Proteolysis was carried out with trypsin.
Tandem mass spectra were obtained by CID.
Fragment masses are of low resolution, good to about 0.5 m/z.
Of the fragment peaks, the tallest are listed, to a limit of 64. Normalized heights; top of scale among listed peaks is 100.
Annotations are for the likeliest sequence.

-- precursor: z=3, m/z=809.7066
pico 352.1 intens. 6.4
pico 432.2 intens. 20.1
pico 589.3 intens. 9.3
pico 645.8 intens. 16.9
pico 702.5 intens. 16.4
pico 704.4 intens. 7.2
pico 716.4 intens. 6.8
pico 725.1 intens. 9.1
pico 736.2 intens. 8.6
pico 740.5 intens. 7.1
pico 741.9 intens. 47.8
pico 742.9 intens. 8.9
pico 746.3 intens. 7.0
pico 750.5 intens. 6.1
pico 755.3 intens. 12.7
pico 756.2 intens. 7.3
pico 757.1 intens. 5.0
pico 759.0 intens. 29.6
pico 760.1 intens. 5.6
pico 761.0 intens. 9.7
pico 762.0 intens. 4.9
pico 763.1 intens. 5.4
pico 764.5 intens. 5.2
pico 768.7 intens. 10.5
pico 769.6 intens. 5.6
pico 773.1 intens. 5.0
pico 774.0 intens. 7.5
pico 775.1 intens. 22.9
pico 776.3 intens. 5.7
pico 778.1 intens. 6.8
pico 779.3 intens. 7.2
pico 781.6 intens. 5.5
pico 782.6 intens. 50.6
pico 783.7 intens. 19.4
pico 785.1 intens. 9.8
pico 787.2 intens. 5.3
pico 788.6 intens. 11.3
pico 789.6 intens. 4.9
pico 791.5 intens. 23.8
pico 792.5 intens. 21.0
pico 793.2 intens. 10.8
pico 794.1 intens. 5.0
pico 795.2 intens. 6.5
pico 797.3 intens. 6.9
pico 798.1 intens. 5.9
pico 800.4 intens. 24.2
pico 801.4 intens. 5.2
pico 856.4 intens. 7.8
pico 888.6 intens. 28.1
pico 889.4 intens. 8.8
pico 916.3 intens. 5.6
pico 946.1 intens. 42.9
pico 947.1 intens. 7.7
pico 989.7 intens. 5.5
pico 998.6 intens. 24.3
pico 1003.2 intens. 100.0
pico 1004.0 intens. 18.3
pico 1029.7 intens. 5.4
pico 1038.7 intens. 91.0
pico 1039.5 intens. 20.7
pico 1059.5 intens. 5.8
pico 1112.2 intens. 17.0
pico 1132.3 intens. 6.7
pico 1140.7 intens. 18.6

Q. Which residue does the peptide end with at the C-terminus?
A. R, that is, arginine.

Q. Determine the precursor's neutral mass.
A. From (m/z − 1.00728) × 3 we get 2426.098 Da.

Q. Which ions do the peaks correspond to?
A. 432.2 [y3]; 589.3 [y9^2]; 645.8 [y10^2]; 702.5 [y11^2]; 759.0 [y12^2]; 888.6 [y14^2]; 946.1 [y15^2]; 1003.2 [y16^2]; 1038.7 [y17^2]; 1112.2 [y18^2]; 741.9 [y18^3]; 1140.7 [y19^2]; 761.0 [y19^3]; 998.6 [b17^2]; 1059.5 [y8-NH3]; 795.2 [b7-NH3]; 725.1 [b13-H2O^2]

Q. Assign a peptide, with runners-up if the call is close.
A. FGFANDC[+57.0215]VLILTDEERDPC[+57.0215]R
Confidence: near certain, 99%
Other possibilities: none

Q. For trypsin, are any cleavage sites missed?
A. Uncut after R16; total 1.

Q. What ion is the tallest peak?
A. m/z 1003.2 is assigned as y16^2, that is, the last 16 residues (NDCVLILTDEERDPCR), charge 2+.